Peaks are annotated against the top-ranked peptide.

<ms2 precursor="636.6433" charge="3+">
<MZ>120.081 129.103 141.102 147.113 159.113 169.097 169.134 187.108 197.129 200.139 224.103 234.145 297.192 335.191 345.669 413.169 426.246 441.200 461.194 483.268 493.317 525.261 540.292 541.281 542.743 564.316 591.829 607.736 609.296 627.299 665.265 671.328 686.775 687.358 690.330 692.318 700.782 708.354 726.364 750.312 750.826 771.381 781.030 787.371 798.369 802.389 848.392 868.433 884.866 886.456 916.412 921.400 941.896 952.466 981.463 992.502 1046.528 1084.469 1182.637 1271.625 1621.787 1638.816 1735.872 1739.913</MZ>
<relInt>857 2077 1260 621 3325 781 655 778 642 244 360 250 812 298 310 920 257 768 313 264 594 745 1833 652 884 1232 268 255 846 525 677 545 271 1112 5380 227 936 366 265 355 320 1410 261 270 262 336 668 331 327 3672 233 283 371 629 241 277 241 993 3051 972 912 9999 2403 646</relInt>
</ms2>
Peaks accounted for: 426.25: y4; 483.27: y5; 540.29: y6; 687.36: y7; 802.39: y8; 916.41: y9; 771.38: y15(2+); 1638.82: y16; 1735.87: y17; 868.43: y17(2+); 992.50: b10; 1621.79: y16-NH3; 120.08: imm. F
Best candidate: N(deam)GPPGPRPAFNDFGGPGPR (95%)
Explained intensity: 32%
Bonds covered: 9 of 18
Protein match: Heterogeneous nuclear ribonucleoprotein K isoform X1 (LOC113503775, A0A7E5WLP0)
Position in protein: 240-258
Residues whose order the peaks leave open: N1-G2, G5-F10, P16-R19

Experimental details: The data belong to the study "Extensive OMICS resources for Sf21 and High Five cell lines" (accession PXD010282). Species in the dataset: Spodoptera frugiperda and Trichoplusia ni. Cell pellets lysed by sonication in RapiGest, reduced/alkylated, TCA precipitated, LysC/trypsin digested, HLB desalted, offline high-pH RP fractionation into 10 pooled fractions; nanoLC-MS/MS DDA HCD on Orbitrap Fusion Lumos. Sample details: strain: High Five; material: cells; extract: tryptic peptides, high pH reversed-phase prefractionated; method: MaxQuant Andromeda peak list, HCD FTMS. The peptides result from digestion with trypsin. Charge deconvolution was applied to those fragments whose charge was readable.